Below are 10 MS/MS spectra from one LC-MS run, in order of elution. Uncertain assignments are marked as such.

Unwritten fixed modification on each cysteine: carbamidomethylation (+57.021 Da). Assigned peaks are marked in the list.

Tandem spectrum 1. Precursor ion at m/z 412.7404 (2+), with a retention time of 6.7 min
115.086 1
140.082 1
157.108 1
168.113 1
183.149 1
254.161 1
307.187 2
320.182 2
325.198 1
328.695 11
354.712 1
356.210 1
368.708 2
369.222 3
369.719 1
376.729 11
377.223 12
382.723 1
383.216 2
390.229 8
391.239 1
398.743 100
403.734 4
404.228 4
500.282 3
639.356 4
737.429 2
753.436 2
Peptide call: unknown

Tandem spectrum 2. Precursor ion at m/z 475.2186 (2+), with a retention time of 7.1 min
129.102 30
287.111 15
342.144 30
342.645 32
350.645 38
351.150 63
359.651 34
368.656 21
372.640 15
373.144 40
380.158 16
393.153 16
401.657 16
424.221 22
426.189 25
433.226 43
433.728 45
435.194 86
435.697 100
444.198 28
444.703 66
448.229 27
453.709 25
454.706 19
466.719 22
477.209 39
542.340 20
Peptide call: unassigned

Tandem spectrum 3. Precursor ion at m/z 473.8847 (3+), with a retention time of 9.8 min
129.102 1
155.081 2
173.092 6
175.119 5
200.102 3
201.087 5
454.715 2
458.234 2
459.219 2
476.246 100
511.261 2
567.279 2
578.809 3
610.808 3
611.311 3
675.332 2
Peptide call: unknown

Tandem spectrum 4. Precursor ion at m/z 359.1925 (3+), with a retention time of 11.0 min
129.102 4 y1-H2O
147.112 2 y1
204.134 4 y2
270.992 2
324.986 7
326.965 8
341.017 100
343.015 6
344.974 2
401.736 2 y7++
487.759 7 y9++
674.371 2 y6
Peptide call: TGDKVELEGK - 90%
Chemical formula: C45H78N12O18
Error: -0.0 ppm
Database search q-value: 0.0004

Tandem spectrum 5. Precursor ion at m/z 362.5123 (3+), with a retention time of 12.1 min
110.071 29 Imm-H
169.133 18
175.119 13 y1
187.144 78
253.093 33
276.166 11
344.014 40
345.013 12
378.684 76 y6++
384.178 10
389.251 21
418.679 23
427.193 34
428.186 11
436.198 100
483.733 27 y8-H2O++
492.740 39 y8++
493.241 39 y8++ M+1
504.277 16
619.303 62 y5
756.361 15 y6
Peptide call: TDLHTDVER - 90%
Chemical formula: C44H72N14O18
Error: +0.2 ppm
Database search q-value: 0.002

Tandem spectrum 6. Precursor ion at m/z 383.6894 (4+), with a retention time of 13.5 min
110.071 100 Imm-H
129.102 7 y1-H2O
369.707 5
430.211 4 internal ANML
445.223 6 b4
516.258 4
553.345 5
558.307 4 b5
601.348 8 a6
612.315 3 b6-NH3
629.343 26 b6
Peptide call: KANMLAHM[Oxidation]ETQNK - 90%
Chemical formula: C62H106N20O21S2
Error: +0.1 ppm
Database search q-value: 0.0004

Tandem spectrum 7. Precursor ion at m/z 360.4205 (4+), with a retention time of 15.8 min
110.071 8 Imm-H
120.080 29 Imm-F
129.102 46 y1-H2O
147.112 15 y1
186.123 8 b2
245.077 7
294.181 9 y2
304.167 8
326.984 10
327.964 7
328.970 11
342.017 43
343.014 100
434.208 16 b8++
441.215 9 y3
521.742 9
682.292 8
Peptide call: GKFGPHQDMM[Oxidation]FK - 70%; GKFGPHQDM[Oxidation]MFK - 15%

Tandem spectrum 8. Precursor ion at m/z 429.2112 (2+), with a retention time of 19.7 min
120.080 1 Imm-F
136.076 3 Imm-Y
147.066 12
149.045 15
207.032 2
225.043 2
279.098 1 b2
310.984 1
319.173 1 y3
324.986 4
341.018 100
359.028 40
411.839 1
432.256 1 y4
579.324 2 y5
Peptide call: YDFIGSR - 90%
Chemical formula: C39H56N10O12
Error: -0.1 ppm
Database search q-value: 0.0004

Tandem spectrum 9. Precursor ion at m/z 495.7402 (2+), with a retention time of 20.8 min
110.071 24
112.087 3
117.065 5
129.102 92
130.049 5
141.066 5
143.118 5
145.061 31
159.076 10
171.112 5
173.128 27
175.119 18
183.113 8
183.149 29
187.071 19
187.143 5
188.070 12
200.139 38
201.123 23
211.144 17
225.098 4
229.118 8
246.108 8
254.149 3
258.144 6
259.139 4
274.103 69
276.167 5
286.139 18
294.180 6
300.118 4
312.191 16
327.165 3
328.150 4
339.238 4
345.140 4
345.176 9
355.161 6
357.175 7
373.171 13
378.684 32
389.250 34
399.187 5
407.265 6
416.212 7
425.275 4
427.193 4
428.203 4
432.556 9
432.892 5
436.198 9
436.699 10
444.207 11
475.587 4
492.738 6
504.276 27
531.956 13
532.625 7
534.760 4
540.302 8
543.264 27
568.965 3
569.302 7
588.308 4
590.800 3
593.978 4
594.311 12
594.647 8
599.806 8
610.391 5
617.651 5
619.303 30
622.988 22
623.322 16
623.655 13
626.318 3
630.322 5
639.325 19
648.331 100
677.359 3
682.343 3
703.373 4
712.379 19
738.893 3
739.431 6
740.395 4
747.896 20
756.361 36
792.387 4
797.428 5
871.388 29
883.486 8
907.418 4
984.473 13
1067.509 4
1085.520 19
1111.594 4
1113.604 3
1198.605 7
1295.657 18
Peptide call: not identified
Seems to contain ions of: ISGEVAKPLTLDHDDLTR, charge 4, m/z 495.77; its peaks: 175.119 [y1] | 201.123 [b2] | 258.144 [b3] | 276.167 [y2] | 389.250 [y3] | 504.276 [y4] | 619.303 [y5] | 756.361 [y6] | 871.388 [y7] | 984.473 [y8] | 1085.520 [y9] | 1198.605 [y10] | 1295.657 [y11]

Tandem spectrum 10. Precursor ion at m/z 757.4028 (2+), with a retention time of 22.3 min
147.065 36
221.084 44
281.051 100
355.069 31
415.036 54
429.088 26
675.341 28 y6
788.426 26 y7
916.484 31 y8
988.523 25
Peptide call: VANLEAQLAEAQTR - 60%

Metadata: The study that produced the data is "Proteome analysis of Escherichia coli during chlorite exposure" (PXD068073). The origin of the sample is Escherichia coli. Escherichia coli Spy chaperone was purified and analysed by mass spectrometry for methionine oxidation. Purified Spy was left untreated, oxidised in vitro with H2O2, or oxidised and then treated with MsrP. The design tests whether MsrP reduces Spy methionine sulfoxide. Cleavage enzyme: trypsin. The peptides were measured on Orbitrap Astral.